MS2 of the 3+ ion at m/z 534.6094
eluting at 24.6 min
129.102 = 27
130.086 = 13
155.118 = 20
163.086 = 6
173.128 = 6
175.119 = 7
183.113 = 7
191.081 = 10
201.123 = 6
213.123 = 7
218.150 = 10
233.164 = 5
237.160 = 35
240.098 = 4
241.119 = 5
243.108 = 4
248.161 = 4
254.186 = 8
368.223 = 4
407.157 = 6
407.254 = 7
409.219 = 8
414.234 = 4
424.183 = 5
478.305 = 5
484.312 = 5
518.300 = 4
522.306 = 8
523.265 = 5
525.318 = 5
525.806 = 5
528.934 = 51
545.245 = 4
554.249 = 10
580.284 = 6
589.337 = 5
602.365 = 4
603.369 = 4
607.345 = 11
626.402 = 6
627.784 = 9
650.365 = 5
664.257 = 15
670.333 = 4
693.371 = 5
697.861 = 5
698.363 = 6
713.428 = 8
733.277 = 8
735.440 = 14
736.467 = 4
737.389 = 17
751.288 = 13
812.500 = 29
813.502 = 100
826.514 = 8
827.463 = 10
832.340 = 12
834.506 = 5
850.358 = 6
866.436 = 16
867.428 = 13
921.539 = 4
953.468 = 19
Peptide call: KGSEQESVKEFLAK plus a sodium ion in place of a proton (+21.982 Da), site not determined (90%)
Organism: Mus musculus
Observed mass: 1600.806 Da
Interpreted peaks: y1-H2O at 129.102; y1-NH3 at 130.086; y2-NH3 at 201.123; y2 at 218.150; y6++ at 368.223; b4-NH3 at 407.157; b4 at 424.183; y4 at 478.305; int(KEFL) at 518.300; precursor-NH3+++ at 528.934; b10-NH3++ at 554.249; y5-H2O at 589.337; y5 at 607.345; b11-NH3++ at 627.784; b6-NH3 at 664.257; y6 at 735.440; b7-NH3 at 751.288; y7 at 834.506; b8-NH3 at 850.358; y8 at 921.539

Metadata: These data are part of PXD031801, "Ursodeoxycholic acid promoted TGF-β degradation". This one is from Mus musculus. enzyme=trypsin. Instrument: Orbitrap Fusion Lumos (fragmentation by HCD).